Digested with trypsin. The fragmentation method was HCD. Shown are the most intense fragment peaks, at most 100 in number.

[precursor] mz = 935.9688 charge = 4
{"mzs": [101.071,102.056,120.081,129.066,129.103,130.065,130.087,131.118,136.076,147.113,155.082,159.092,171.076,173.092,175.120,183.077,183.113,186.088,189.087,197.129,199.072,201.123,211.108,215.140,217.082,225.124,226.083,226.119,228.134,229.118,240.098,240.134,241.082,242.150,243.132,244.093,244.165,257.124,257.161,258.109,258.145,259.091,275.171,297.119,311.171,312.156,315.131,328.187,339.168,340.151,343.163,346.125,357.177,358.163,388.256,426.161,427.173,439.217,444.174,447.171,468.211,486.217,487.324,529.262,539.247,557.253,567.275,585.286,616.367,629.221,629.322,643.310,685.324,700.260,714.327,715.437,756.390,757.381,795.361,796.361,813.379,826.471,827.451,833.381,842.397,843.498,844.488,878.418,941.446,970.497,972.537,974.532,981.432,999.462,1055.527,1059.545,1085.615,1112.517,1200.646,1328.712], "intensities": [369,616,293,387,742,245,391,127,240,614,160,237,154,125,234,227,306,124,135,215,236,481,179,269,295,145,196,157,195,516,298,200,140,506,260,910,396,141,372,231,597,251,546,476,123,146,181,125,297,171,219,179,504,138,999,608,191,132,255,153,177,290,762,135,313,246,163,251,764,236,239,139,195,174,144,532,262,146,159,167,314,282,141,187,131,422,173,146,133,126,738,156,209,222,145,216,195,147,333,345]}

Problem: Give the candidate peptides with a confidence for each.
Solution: EANELQQWINEKEAALTSEEVGADLEQVEVLQK
Reliability: 98%

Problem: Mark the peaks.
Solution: 388.256: y3+, 244.093: int(NE), 616.367: y5+, 487.324: y4+, 129.103: y1-H2O+, 972.537: y8+, 102.056: a1+, 147.113: y1+, 426.161: b4-H2O+, 258.145: y2-NH3+, 275.171: y2+, 715.437: y6+, 229.118: int(EV), 242.150: int(LQ), 357.177: int(NEL), 201.123: int(EV-CO), 297.119: b3-H2O+, 843.498: y7+, 244.165: y4++, 130.087: y1-NH3+, 129.066: int(GA), 257.161: y2-H2O+, 101.071: immonium Q, 1328.712: y12+, 1200.646: y10+, 813.379: b7+, 539.247: b5-H2O+, 240.098: int(EQ-H2O), 339.168: int(NEL-H2O), 217.082: int(SE), 486.217: int(DLEQ), 826.471: y7-NH3+, 215.140: int(LT), 243.132: int(EL), 444.174: b4+, 259.091: int(EE), 557.253: b5+, 159.092: immonium W, 199.072: int(SE-H2O), 258.109: int(EQ), 183.077: b2-H2O+, 999.462: b8+, 343.163: int(VGAD), 197.129: int(LT-H2O), 981.432: b8-H2O+, 226.083: int(NE-H2O), 685.324: b6+, 1085.615: y9+, 228.134: int(IN), 833.381: b14-H2O++, 315.131: b3+, 211.108: int(EV-H2O), 346.125: int(SEE), 340.151: int(EEV-H2O), 796.361: b7-NH3+, 795.361: b7-H2O+, 171.076: int(TS-H2O), 447.171: int(TSEE), 1112.517: b9+, 225.124: int(EL-H2O), 257.124: int(QQ), 241.082: int(EE-H2O), 358.163: int(EEV), 529.262: a5+, 189.087: int(TS), 842.397: b14++, 328.187: int(VEV), 173.092: a2+, 186.088: int(AN)

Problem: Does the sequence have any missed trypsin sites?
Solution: The missed-cleavage count is 1, with no cut after K12.

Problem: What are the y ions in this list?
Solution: y1, y2, y3, y4, y5, y6, y7, y8, y9, y10 and y12.